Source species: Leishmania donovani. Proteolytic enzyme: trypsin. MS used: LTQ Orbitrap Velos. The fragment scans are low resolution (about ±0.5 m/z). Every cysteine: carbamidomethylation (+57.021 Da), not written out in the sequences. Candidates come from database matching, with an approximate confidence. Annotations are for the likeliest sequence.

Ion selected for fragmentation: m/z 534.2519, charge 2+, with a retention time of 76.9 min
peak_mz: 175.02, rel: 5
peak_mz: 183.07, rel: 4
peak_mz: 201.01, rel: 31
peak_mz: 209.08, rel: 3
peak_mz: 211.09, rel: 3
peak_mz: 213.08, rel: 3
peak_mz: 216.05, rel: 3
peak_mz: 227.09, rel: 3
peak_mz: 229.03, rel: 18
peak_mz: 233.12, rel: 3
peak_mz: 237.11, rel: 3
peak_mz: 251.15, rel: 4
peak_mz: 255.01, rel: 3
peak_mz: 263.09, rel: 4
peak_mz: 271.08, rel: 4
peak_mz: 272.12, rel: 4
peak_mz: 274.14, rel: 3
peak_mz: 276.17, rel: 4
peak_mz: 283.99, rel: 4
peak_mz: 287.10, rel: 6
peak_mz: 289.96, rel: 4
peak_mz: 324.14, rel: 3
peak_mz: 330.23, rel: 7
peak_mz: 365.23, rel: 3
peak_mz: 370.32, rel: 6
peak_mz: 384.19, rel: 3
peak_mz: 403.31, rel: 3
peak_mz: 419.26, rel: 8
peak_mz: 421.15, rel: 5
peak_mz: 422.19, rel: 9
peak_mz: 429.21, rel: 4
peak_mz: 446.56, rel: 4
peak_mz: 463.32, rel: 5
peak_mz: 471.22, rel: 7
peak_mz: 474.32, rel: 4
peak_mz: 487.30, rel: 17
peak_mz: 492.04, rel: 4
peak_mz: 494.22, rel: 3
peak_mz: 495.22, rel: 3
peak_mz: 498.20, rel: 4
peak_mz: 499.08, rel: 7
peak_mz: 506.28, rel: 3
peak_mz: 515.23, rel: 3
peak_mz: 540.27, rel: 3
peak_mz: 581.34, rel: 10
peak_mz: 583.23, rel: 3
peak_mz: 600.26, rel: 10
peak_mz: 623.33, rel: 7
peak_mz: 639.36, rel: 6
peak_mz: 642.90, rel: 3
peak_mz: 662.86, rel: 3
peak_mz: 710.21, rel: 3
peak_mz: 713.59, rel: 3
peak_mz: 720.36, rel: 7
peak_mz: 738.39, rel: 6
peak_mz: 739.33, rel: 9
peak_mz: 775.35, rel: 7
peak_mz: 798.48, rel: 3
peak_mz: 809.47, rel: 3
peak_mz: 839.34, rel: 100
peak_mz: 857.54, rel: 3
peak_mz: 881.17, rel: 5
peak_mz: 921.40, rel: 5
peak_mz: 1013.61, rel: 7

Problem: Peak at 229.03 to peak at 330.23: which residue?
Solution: The distance between the peaks is 101.20, which fits the residue mass of threonine (T), 101.05.

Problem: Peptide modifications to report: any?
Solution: No, nothing to report.

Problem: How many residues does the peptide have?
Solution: 9 residues.

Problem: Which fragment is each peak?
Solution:
y3 +FAK 365.23
y4 +E 494.22
y5 +E 623.33
y6 +D 738.39
y7 +T 839.34
b2 +DI 229.03
b3 +T 330.23
b8 921.40
y6-H2O 720.36
b2-H2O 211.09
a2 201.01

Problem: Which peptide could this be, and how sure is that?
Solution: {"DITDEEFAK": "99%"}

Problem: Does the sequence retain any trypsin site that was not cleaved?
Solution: Missed sites: 0.